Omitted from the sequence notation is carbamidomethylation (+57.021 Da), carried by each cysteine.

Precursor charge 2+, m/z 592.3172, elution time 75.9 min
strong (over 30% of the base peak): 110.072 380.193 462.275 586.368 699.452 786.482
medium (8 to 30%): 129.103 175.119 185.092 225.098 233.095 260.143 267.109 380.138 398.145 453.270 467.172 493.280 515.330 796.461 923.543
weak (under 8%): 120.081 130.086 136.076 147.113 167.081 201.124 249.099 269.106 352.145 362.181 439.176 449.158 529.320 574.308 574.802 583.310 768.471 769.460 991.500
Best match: EMHSLANLLR
Chance of being right: 99%
Mass error: +1.6 ppm
Intensity explained: 71%
Cleavages seen: 6 of 9
Species: Helicobacter cinaedi
Order not fixed by the main ion series: E1-M2, N7-L9
Annotated peaks: immonium H = 110.07, y1 = 175.12, internal-SL = 201.12, internal-HS = 225.10, a2 = 233.10, internal-MH = 269.11, b3-H2O = 380.14, b3 = 398.15, y8-H2O^2 = 453.27, y8^2 = 462.28, b4-H2O = 467.17, y4 = 515.33, p-H2O^2 = 583.31, y5 = 586.37, y6 = 699.45, y7-H2O = 768.47, y7-NH3 = 769.46, y7 = 786.48, y8 = 923.54, b9-H2O = 991.50

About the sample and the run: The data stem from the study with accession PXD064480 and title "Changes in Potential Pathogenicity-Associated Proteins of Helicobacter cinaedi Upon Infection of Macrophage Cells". The sample comes from Helicobacter cinaedi CCUG 18818 = ATCC BAA-847. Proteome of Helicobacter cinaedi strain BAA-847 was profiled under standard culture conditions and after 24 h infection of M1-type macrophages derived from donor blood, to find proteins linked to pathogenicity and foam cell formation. Experimental condition: strain: ATCC BAA-847. Protease: trypsin. The mass spectrometer used for acquisition was Q Exactive HF.